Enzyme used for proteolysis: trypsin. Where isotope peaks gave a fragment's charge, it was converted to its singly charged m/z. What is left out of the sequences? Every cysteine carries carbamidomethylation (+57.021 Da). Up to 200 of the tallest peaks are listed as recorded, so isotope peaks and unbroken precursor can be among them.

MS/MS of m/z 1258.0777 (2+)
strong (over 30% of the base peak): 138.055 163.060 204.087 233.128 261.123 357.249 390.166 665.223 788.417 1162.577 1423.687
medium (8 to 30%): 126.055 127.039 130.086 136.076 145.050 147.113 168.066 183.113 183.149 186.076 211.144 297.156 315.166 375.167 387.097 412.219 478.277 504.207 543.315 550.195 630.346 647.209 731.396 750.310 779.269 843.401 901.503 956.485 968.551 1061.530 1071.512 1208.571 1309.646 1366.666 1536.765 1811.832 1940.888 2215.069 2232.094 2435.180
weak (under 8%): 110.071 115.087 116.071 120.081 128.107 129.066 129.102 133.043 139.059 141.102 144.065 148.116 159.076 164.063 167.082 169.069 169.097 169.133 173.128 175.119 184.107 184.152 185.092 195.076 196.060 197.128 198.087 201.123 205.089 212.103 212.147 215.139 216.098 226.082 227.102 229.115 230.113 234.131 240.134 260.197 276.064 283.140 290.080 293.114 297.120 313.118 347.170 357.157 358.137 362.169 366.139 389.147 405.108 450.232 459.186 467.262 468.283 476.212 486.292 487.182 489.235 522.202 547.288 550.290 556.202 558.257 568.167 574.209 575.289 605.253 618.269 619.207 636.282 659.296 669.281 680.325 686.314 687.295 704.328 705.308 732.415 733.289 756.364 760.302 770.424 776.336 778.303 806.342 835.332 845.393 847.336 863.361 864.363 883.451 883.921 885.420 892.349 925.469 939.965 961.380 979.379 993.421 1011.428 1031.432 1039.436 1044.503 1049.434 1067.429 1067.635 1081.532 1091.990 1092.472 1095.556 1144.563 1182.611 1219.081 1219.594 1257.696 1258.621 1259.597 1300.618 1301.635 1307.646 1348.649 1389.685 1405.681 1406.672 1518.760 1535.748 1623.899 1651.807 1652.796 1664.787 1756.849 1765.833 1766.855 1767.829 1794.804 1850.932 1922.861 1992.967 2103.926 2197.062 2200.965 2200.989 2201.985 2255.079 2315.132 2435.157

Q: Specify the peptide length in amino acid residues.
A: A total of 23 residues.

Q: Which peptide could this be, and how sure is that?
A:
  VTNPYECDIGGFTCLGTSGEPIK, 99%

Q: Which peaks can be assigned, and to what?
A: F immonium at 120.081 | y1-18 at 129.102 | y1-17 at 130.086 | C(cam) immonium at 133.043 | Y immonium at 136.076 | y1 at 147.113 | y1 isotope at 148.116 | internal GT at 159.076 | a2 at 173.128 | b2-18 at 183.113 | internal PI-28 at 183.149 | internal NP-28 at 184.107 | internal PI-28 isotope at 184.152 | internal TN-18 at 198.087 | b2 at 201.123 | internal PI at 211.144 | internal NP at 212.103 | internal PI isotope at 212.147 | internal TN at 216.098 | internal EP at 227.102 | internal PY-28 at 233.128 | internal PY-28 isotope at 234.131 | y2 at 260.197 | internal PY at 261.123 | internal CD at 276.064 | internal EC at 290.080 | internal YE at 293.114 | b3-18 at 297.156 | b3 at 315.166 | y3 at 357.249 | internal NPY at 375.167 | internal ECD-18 at 387.097 | internal CDI at 389.147 | internal PYE at 390.166 | internal ECD at 405.108 | b4 at 412.219 | y4-18 at 468.283 | internal TNPY at 476.212 | y4 at 486.292 | internal NPYE at 504.207 | y5 at 543.315 | internal PYEC at 550.195 | b5-17 at 558.257 | internal YECD at 568.167 | y6 at 630.346 | internal PYECD at 665.223 | b6-18 at 686.314 | b6-17 at 687.295 | b6 at 704.328 | y7 at 731.396 | internal PYECDI at 778.303 | y8 at 788.417 | b7-17 at 847.336 | b7 at 864.363 | y9 at 901.503 | b8-18 at 961.380 | b8 at 979.379 | y10-17 at 1044.503 | y10 at 1061.530 | y20-18^2+ at 1091.990 | b9 at 1092.472 | y11-18 at 1144.563 | y11 at 1162.577 | y12 at 1309.646 | y13-18 at 1348.649 | y13 at 1366.666 | y14-18 at 1405.681 | y14-17 at 1406.672 | y14 at 1423.687 | y15-18 at 1518.760 | y15 at 1536.765 | y16 at 1651.807 | y16 isotope at 1652.796 | y17-17 at 1794.804 | y17 at 1811.832 | y18-18 at 1922.861 | y18 at 1940.888 | y19 at 2103.926 | y20 at 2200.989 | y20 isotope at 2201.985

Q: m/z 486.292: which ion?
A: Ion: y4. m/z: 486.292. Corresponds to the last 4 residues (EPIK), charge 1+.

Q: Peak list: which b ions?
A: b2, b3, b4, b6, b7, b8 and b9.